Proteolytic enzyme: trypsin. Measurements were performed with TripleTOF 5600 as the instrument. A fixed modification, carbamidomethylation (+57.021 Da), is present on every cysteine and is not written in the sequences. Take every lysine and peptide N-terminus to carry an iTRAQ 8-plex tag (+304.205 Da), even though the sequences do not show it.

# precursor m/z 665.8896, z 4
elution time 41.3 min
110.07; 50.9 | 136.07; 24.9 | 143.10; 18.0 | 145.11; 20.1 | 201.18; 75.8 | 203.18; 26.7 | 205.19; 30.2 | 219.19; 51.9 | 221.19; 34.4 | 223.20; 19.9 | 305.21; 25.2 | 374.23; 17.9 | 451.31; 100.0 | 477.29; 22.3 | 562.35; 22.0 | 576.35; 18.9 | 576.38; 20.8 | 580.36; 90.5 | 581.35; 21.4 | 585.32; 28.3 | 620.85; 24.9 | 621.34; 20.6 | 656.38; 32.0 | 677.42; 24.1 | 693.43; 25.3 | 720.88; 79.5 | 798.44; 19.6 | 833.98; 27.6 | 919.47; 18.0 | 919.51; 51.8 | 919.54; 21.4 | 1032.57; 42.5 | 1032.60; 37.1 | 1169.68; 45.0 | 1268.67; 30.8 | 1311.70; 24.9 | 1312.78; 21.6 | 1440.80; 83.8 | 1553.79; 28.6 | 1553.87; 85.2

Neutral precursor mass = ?
Neutral mass = 4 × (m/z − 1.00728) = 2659.529 Da.

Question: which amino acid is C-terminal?
Lysine, i.e. K.

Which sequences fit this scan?
  TAVTAGNIHAAELLLSTLEK (0.99)

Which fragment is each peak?
ion	m/z
immonium H	110.07
y1	451.31
b2	477.29
y2-H2O	562.35
b3	576.38
y2	580.36
y13(3+)	581.35
b10(2+)	620.85
b11(2+)	656.38
b4	677.42
y3	693.43
b12(2+)	720.88
b14(2+)	833.98
b7	919.51
y14-H2O(2+)	919.54
b18-NH3(2+)	1032.57
b8	1032.60
b9	1169.68
b12	1440.80
b13	1553.87

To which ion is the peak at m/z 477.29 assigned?
m/z 477.29: b2, the first 2 residues (TA), charge 1+.

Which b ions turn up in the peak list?
b2, b3, b4, b7, b8, b9, b10, b11, b12, b13 and b14.